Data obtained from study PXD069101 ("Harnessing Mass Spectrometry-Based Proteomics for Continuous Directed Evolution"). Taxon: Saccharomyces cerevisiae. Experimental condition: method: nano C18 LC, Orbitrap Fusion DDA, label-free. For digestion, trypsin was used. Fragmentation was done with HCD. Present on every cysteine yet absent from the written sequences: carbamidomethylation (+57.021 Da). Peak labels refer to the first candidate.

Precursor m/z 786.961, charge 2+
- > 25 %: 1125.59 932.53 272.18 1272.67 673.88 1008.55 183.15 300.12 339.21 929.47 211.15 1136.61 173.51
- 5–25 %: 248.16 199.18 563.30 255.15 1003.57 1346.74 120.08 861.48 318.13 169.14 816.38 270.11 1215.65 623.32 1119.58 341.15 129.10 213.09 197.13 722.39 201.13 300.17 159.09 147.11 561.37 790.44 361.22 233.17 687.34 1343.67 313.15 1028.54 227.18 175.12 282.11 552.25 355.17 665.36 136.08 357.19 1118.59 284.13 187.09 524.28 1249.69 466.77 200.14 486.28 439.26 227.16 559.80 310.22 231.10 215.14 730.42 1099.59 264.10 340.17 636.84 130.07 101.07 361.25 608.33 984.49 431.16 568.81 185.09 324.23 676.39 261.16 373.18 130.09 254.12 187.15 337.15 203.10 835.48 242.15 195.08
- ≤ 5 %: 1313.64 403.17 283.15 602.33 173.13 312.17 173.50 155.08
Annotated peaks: 147.11 y1 | 248.16 y2 | 361.25 y3 | 561.37 y5 | 676.39 y6 | 790.44 y7 | 861.48 y8 | 1008.55 y9 | 1136.61 y10 | 568.81 y10^2 | 1249.69 y11 | 1346.74 y12 | 673.88 y12^2 | 730.42 y13^2 | 227.18 b2 | 324.23 b3 | 1099.59 b10 | 129.10 y1-H2O | 130.09 y1-NH3 | 1118.59 y10-H2O | 1119.58 y10-NH3 | 559.80 y10-H2O^2 | 665.36 y12-NH3^2 | 199.18 a2 | 339.21 int. PLQ | 486.28 int. PLQF | 101.07 imm(Q) | 120.08 imm(F)
Best candidate: ILPLQFANDSLITK
P(correct): 0.99
Mods: none; Molecular formula: C73H121N17O21; Monoisotopic mass: 1571.8923 Da; Matched intensity: 29%; Taxon: Saccharomyces cerevisiae